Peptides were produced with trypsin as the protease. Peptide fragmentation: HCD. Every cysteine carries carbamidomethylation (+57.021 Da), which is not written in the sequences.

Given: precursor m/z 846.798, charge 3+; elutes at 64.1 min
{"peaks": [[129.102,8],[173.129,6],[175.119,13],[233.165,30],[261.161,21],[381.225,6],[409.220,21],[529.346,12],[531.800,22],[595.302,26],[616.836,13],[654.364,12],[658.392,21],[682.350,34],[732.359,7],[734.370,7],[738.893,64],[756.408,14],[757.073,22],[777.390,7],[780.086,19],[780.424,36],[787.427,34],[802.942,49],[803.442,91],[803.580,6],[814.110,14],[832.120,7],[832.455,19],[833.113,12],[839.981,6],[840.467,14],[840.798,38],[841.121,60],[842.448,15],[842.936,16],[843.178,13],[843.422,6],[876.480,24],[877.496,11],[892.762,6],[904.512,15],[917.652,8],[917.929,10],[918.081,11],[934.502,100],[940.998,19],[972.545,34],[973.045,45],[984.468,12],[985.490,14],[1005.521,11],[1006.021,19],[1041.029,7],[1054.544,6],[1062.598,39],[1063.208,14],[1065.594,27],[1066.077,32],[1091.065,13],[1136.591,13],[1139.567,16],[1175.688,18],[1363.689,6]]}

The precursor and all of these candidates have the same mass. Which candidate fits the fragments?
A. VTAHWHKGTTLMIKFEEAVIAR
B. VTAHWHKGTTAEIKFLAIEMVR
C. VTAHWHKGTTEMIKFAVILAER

Answer: A
The b and y ion matches total 22 for A, 6 for B and 6 for C.

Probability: 99%
Peak labels: {"173.129": "a2", "175.119": "y1", "381.225": "a4", "409.220": "b4", "529.346": "y5", "531.800": "y9^2", "595.302": "b5", "616.836": "b11^2", "658.392": "y6", "682.350": "b12^2", "732.359": "b6", "738.893": "b13^2", "756.408": "y19^3", "780.086": "y20^3", "780.424": "y20^3 M+1", "787.427": "y7", "802.942": "b14^2", "803.442": "b14^2 M+1", "840.798": "precursor-H2O^3", "841.121": "precursor-NH3^3", "842.448": "b7-H2O", "843.422": "b7-NH3", "876.480": "b15^2", "934.502": "y8", "940.998": "b16^2", "972.545": "y17^2", "973.045": "y17^2 M+1", "1005.521": "b17^2", "1006.021": "b17^2 M+1", "1041.029": "b18^2", "1062.598": "y9", "1065.594": "y18^2", "1175.688": "y10", "1363.689": "b12"}